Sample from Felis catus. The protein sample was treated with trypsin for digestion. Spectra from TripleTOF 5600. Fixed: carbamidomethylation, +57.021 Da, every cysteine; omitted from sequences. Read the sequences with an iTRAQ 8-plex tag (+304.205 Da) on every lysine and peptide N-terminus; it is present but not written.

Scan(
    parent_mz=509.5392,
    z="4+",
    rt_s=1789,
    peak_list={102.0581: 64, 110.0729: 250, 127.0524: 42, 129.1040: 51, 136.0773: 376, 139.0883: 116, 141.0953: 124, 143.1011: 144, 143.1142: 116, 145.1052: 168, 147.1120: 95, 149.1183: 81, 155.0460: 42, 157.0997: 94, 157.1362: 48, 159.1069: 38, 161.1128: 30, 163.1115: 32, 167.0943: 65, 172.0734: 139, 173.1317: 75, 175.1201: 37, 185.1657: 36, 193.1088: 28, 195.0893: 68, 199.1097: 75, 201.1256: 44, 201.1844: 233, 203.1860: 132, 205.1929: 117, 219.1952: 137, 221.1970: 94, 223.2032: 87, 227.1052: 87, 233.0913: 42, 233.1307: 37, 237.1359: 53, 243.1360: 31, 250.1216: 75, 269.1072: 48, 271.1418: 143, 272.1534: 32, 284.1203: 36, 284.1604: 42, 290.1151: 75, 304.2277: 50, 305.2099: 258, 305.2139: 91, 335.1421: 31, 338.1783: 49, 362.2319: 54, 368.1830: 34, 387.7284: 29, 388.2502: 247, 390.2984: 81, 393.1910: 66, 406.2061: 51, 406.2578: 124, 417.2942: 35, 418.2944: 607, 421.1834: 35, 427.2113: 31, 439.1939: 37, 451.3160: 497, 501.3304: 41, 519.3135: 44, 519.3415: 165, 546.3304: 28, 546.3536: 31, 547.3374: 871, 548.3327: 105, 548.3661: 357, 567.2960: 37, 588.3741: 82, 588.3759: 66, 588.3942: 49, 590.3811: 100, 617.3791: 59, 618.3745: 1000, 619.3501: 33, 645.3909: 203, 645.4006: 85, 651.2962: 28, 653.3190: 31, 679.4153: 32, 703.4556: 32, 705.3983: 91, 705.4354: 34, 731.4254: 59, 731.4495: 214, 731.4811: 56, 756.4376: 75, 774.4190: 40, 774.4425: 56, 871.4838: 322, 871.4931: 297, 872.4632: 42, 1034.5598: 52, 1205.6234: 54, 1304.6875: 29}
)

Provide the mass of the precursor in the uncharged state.
2034.128 Da = 4 × (m/z − 1.00728).

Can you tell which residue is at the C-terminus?
K = lysine.

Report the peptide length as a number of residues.
Length: 13 residues.

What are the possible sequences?
  IEAIVGNYPEGHK (99%)

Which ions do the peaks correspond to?
451.3160 is y1 +K, 588.3759 is y2 +H, 645.4006 is y3 +G, 774.4425 is y4 +E, 387.7284 is y4 2+, 871.4931 is y5 +P, 1034.5598 is y6 +Y, 1205.6234 is y8 +GN, 1304.6875 is y9 +V, 418.2944 is b1 +I, 547.3374 is b2 +E, 618.3745 is b3 +A, 731.4495 is b4 +I, 756.4376 is y4-H2O, 390.2984 is a1, 519.3415 is a2, 590.3811 is a3, 167.0943 is GH-CO internal, 195.0893 is GH internal, 271.1418 is VGN internal, 421.1834 is PEGH internal, 110.0729 is immonium H, 136.0773 is immonium Y, 305.2139 is cleaved tag

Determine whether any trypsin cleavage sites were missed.
None.